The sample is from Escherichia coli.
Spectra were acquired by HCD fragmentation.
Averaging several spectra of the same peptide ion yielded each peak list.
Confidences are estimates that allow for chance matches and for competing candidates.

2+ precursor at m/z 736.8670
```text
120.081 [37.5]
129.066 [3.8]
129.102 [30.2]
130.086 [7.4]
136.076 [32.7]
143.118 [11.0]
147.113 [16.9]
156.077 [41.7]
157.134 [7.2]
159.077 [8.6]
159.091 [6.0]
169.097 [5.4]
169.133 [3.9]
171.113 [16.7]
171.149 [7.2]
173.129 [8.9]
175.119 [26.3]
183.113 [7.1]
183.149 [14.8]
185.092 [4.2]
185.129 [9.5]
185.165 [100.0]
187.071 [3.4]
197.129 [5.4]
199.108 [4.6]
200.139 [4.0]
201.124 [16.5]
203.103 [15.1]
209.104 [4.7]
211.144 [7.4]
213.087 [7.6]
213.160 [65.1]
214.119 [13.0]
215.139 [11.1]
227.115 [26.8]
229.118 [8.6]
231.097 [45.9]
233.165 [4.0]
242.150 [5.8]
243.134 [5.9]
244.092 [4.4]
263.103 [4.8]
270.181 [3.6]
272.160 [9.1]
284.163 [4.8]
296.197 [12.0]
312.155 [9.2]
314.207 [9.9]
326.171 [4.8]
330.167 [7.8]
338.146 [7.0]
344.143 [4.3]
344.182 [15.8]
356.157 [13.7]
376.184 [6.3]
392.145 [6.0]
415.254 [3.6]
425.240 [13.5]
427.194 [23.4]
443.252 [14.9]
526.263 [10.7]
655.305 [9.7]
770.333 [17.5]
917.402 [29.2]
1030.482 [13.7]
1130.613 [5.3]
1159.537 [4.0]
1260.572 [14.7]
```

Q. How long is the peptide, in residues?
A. Residues: 13.

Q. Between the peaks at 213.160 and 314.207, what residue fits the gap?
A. The residue matching the gap of 101.047 is threonine (T), residue mass 101.048.

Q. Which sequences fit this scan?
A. IVTEIFDEVAEAH, 99%

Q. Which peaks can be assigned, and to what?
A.
120.081,F immonium
143.118,VA-CO internal
156.077,y1+
171.113,VA internal
173.129,VT-CO internal
183.113,VT-H2O internal
185.165,a2+
201.124,VT internal
203.103,TE-CO internal
209.104,y2-H2O+
213.087,TE-H2O internal
213.160,b2+
215.139,EI-CO internal
227.115,y2+
229.118,EV internal
231.097,TE internal
243.134,EI internal
263.103,FD internal
296.197,b3-H2O+
312.155,VTE-H2O internal
314.207,b3+
326.171,TEI-H2O internal
330.167,VTE internal
338.146,y3-H2O+
344.143,DEV internal
344.182,TEI internal
356.157,y3+
376.184,IFD internal
392.145,FDE internal
415.254,a4+
425.240,b4-H2O+
427.194,y4+
443.252,b4+
526.263,y5+
655.305,y6+
770.333,y7+
917.402,y8+
1030.482,y9+
1159.537,y10+
1260.572,y11+

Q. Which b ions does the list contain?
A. b2, b3 and b4.

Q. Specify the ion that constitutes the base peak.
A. The signal at m/z 185.165 corresponds to a2+, namely the first 2 residues (IV), charge 1+, minus CO.